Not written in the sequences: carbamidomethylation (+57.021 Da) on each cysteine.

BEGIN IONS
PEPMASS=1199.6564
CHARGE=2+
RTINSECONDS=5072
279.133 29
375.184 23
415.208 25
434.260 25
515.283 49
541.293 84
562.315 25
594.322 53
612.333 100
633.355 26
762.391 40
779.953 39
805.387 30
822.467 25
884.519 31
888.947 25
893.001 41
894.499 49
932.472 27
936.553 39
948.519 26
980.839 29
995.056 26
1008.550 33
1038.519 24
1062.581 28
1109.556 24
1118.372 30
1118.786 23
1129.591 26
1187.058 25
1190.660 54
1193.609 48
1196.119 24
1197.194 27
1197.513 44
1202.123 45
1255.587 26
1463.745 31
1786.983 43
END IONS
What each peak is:
- y4+, 434.260
- b5+, 541.293
- y5+, 562.315
- b6-H2O+, 594.322
- b6+, 612.333
- y6+, 633.355
- y7+, 762.391
- b8+, 822.467
- precursor-H2O++, 1190.660
- y14+, 1463.745
- y17+, 1786.983
Rank 1: [Acetyl]-LQSVAAPLLSSLDSLVEAQTVSK
How sure: 30%
Precursor neutral mass: 2397.298 Da

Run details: The specimen is from Arabidopsis thaliana. The sample: extract: IgG bead affinity purification, in-gel tryptic digest. The protease here was trypsin. Acquisition instrument: maXis.